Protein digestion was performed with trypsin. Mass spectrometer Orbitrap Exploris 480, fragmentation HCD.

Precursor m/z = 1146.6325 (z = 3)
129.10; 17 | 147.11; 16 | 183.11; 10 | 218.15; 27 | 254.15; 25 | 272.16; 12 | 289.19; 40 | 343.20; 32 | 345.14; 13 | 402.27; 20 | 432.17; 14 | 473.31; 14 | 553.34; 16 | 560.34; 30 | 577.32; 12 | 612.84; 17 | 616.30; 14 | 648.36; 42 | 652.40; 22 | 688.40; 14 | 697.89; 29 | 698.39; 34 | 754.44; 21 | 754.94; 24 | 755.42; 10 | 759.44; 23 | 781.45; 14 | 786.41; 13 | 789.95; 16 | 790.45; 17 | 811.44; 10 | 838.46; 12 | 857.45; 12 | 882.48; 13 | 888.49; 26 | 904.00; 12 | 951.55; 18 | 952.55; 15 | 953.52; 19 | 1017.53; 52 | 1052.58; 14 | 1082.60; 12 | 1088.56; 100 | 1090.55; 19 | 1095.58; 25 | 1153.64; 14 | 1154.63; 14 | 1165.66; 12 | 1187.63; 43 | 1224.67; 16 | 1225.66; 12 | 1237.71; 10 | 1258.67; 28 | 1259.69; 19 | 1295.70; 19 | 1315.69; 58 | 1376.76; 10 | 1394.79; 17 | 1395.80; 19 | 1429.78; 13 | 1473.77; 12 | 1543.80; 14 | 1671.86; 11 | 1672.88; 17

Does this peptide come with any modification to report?
No, there is none to report.

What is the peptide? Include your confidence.
LSAAPLVEGLMAAAVLASTGADLGAVAEEAQSALAAK
Certainty: good

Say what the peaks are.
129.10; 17 [y1-H2O] | 147.11; 16 [y1] | 183.11; 10 [b2-H2O] | 218.15; 27 [y2] | 254.15; 25 [b3-H2O] | 272.16; 12 [b3] | 289.19; 40 [y3] | 343.20; 32 [b4] | 345.14; 13 [TGAD internal] | 402.27; 20 [y4] | 432.17; 14 [?] | 473.31; 14 [y5] | 553.34; 16 [b6] | 560.34; 30 [y6] | 577.32; 12 [?] | 612.84; 17 [?] | 616.30; 14 [?] | 648.36; 42 [?] | 652.40; 22 [b7] | 688.40; 14 [y7] | 697.89; 29 [?] | 698.39; 34 [?] | 754.44; 21 [?] | 754.94; 24 [?] | 755.42; 10 [?] | 759.44; 23 [y8] | 781.45; 14 [b8] | 786.41; 13 [?] | 789.95; 16 [?] | 790.45; 17 [?] | 811.44; 10 [?] | 838.46; 12 [b9] | 857.45; 12 [?] | 882.48; 13 [?] | 888.49; 26 [y9] | 904.00; 12 [?] | 951.55; 18 [b10] | 952.55; 15 [?] | 953.52; 19 [?] | 1017.53; 52 [y10] | 1052.58; 14 [?] | 1082.60; 12 [b11] | 1088.56; 100 [y11] | 1090.55; 19 [?] | 1095.58; 25 [?] | 1153.64; 14 [b12] | 1154.63; 14 [?] | 1165.66; 12 [?] | 1187.63; 43 [y12] | 1224.67; 16 [b13] | 1225.66; 12 [?] | 1237.71; 10 [?] | 1258.67; 28 [y13] | 1259.69; 19 [?] | 1295.70; 19 [b14] | 1315.69; 58 [y14] | 1376.76; 10 [b15-H2O] | 1394.79; 17 [b15] | 1395.80; 19 [b15 isotope] | 1429.78; 13 [?] | 1473.77; 12 [?] | 1543.80; 14 [y16] | 1671.86; 11 [y18] | 1672.88; 17 [y18 isotope]